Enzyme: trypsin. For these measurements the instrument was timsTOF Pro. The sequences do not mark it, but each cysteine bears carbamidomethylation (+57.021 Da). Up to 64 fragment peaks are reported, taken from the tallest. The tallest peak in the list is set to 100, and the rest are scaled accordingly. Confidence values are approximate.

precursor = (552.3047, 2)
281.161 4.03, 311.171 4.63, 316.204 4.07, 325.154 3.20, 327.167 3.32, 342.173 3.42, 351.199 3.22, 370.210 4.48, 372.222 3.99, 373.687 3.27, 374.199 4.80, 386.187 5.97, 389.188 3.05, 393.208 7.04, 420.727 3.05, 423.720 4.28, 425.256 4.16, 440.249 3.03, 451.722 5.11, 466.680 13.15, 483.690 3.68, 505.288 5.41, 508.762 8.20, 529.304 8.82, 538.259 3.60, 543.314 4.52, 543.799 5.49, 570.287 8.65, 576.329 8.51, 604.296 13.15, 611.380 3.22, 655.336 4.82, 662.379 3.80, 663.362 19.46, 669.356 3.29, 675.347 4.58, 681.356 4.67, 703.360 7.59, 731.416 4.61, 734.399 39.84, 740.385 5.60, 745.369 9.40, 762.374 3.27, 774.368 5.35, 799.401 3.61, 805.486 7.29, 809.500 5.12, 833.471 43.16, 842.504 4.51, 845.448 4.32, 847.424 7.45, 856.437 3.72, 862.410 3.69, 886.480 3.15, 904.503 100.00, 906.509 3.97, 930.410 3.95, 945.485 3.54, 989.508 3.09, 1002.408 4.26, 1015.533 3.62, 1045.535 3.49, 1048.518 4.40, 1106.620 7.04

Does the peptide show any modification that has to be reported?
No, none to report.

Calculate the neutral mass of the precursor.
Take the m/z, subtract 1.00728, multiply what remains by 2, and you get 1102.595 Da.

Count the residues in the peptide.
It has 12 residues.

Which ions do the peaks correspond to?
y10 904.503, y9 833.471, y8 734.399, y7 663.362, y6 576.329, prec-NH3^2 543.799, y5 505.288, y4-H2O 374.199, b4 370.210, y11-NH3 1015.533, b10 886.480

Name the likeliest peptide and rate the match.
AQAVASALSSAK (0.99)

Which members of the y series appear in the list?
y5, y6, y7, y8, y9 and y10.

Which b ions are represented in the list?
b4 and b10.